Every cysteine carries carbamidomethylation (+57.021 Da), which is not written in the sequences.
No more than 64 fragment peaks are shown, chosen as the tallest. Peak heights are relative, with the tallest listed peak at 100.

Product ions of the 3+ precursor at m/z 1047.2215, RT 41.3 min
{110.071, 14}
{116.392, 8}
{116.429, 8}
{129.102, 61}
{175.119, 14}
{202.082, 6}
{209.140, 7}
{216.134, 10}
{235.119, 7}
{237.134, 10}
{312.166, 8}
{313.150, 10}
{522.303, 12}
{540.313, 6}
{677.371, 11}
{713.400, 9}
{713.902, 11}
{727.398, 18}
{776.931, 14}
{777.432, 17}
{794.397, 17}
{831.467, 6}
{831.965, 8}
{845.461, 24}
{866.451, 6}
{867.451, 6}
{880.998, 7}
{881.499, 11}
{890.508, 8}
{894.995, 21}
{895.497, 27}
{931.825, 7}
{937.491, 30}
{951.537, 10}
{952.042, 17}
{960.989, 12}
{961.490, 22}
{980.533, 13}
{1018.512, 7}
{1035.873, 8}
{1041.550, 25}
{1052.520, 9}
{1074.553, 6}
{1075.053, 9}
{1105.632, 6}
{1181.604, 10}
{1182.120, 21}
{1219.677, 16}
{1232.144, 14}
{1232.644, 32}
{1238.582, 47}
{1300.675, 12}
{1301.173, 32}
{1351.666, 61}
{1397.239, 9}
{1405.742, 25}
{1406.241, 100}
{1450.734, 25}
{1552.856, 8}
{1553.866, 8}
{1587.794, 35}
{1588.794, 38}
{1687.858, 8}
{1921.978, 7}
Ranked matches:
  NSKPIHTTILNPHVHVIGEDAACIAYIR [confident]
Mods: only the fixed ones; Calculated mass: 3138.6397 Da; Precursor mass error: +1.0 ppm; Matched intensity: 71%; Bond coverage: 17 of 27; Precursor neutral mass: 3138.643 Da; Order not fixed by the main ion series: N1-S2, P4-I5, T7-I9, P12-H13, G18-E19, A22-I24, A25-I27
Identified fragments: 1351.666 is y_12, 1238.582 is y_11, 1588.794 is y_14 M+1, 1587.794 is y_14, 1232.644 is y_22++ M+1, 1301.173 is b_24-NH3++, 937.491 is y_8, 895.497 is b_16++ M+1, 1450.734 is y_13, 1041.550 is parent-NH3+++, 1405.742 is y_25++, 845.461 is b_15++, 961.490 is y_17++ M+1, 894.995 is b_16++, 727.398 is b_13++, 777.432 is b_14++ M+1, 794.397 is y_14++, 952.042 is b_17++ M+1, 1219.677 is b_11, 776.931 is b_14++, 1232.144 is y_22++, 110.071 is immonium H, 175.119 is y_1, 960.989 is y_17++, 1300.675 is y_23++, 522.303 is y_4, 677.371 is b_6, 313.150 is b_3-NH3, 216.134 is internal SK, 951.537 is b_17++, 237.134 is internal HV, 1052.520 is y_9, 1397.239 is y_25-NH3++, 1075.053 is y_19++ M+1, 1553.866 is b_14 M+1, 312.166 is b_3-H2O, 1552.856 is b_14, 209.140 is internal HV-CO, 235.119 is internal PH, 1105.632 is b_10, 540.313 is b_5, 202.082 is b_2, 866.451 is y_7, 867.451 is y_7 M+1, 1074.553 is y_19++

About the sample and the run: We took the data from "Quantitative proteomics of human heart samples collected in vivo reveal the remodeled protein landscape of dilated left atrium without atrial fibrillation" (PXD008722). Organism: Homo sapiens. The sample: material: right atrium biopsy; clinical group: mitral valve regurgitation; fraction: 5. Cleavage enzyme: trypsin. Instrument: Q Exactive; fragmentation: HCD.